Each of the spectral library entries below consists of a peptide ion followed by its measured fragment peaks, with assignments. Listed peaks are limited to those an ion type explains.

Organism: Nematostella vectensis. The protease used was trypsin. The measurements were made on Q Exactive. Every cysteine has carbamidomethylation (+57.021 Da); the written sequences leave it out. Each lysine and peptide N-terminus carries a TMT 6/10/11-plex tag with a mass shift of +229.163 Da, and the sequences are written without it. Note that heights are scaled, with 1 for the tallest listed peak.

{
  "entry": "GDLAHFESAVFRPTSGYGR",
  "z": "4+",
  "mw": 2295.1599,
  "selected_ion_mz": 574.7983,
  "Mz": [110.071, 586.338, 1573.770, 1426.703, 120.081, 723.396, 1297.660, 515.301, 402.217, 737.355, 695.401, 175.118, 1710.827, 558.343, 1023.497, 136.075, 1210.629, 999.508, 249.122, 1408.691, 112.087, 230.170, 158.092, 277.117, 285.134, 1068.526, 1040.522, 487.306, 876.431, 257.139, 1555.757, 1086.536, 870.466, 842.470, 215.113, 539.255, 1157.573, 1122.565, 1781.865, 270.107, 364.149, 1280.628, 720.329, 288.118, 209.103, 102.055, 346.138, 452.224],
  "h": [1.00, 0.53, 0.36, 0.29, 0.24, 0.24, 0.22, 0.19, 0.18, 0.14, 0.11, 0.09, 0.08, 0.07, 0.06, 0.06, 0.06, 0.05, 0.05, 0.04, 0.04, 0.04, 0.03, 0.03, 0.03, 0.03, 0.03, 0.03, 0.03, 0.03, 0.02, 0.02, 0.02, 0.02, 0.02, 0.02, 0.02, 0.02, 0.02, 0.02, 0.02, 0.01, 0.01, 0.01, 0.01, 0.01, 0.01, 0.01],
  "label": ["imm. H", "b4", "y14", "y13", "imm. F", "b5", "y12", "b3", "b2", "y7", "a5", "y1", "y15", "a4", "y9-NH3", "imm. Y", "y11", "b7", "int. FE-CO", "y13-H2O", "imm. R-NH3", "whole tag", "y1-NH3", "int. FE", "int. HF", "b8-H2O", "y9", "a3", "y8-NH3", "int. HF-CO", "y14-H2O", "b8", "b6", "a6", "y2-NH3", "y5", "b9", "y10-NH3", "y16", "int. ESA-H2O", "int. FES", "y12-NH3", "y7-NH3", "int. ESA", "int. AH", "imm. E", "int. FES-H2O", "y4"]
}
Confidence: 0.99

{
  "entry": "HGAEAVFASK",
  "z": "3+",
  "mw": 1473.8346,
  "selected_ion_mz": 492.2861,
  "Mz": [695.364, 120.080, 624.328, 463.306, 534.343, 495.286, 681.410, 230.169, 376.274, 794.433, 424.249, 467.291, 367.228, 596.333, 191.117, 667.369, 766.438, 219.112, 102.055, 516.332, 677.354, 201.086, 396.254, 663.400, 110.071, 339.233, 445.295, 780.477, 606.317],
  "h": [1.00, 0.71, 0.65, 0.49, 0.36, 0.24, 0.23, 0.17, 0.16, 0.15, 0.15, 0.12, 0.10, 0.10, 0.10, 0.08, 0.07, 0.05, 0.04, 0.04, 0.03, 0.03, 0.03, 0.02, 0.02, 0.01, 0.01, 0.01, 0.01],
  "label": ["b5", "imm. F", "b4", "y2", "y3", "b3", "y4", "whole tag", "y1", "b6", "b2", "a3", "b1", "a4", "int. FA-CO", "a5", "a6", "int. FA", "imm. E", "y3-H2O", "b5-H2O", "int. AE", "a2", "y4-H2O", "imm. H", "a1", "y2-H2O", "y5", "b4-H2O"]
}
Confidence: 0.99

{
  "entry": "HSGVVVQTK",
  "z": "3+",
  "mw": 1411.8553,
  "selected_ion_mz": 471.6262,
  "Mz": [610.349, 582.354, 511.281, 477.322, 709.417, 605.380, 376.274, 587.370, 588.353, 681.422, 704.448, 367.228, 493.270, 454.260, 101.071, 171.148, 808.485, 686.438, 199.143, 459.311, 436.249, 780.489, 339.233, 803.516],
  "h": [1.00, 0.65, 0.55, 0.52, 0.42, 0.33, 0.31, 0.20, 0.18, 0.17, 0.13, 0.10, 0.09, 0.08, 0.08, 0.08, 0.06, 0.03, 0.03, 0.03, 0.03, 0.02, 0.02, 0.01],
  "label": ["b4", "a4", "b3", "y2", "b5", "y3", "y1", "y3-H2O", "y3-NH3", "a5", "y4", "b1", "b3-H2O", "b2", "imm. Q", "int. VV-CO", "b6", "y4-H2O", "int. VV", "y2-H2O", "b2-H2O", "a6", "a1", "y5"]
}
Confidence: 0.99

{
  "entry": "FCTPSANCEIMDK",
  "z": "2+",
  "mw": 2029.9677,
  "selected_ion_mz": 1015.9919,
  "Mz": [230.169, 376.274, 1393.661, 638.314, 537.267, 377.237, 610.320, 622.341, 1296.548, 1655.700, 349.242, 491.301, 509.272, 735.425, 1024.498, 133.043, 893.433, 822.398, 1409.637, 1654.740, 1138.537, 1494.711, 1209.579, 1540.675, 864.469, 865.440],
  "h": [1.00, 0.73, 0.28, 0.26, 0.25, 0.21, 0.19, 0.19, 0.14, 0.14, 0.13, 0.13, 0.11, 0.10, 0.09, 0.08, 0.08, 0.07, 0.07, 0.07, 0.06, 0.05, 0.05, 0.04, 0.04, 0.04],
  "label": ["whole tag", "y1", "y10", "b3", "b2", "b1", "a3", "y3", "b9", "b12", "a1", "y2", "a2", "y4", "y6", "imm. C(cam)", "b6", "b5", "b10", "y12", "y7", "y11", "y8", "b11", "y5", "a6"]
}
Confidence: 0.99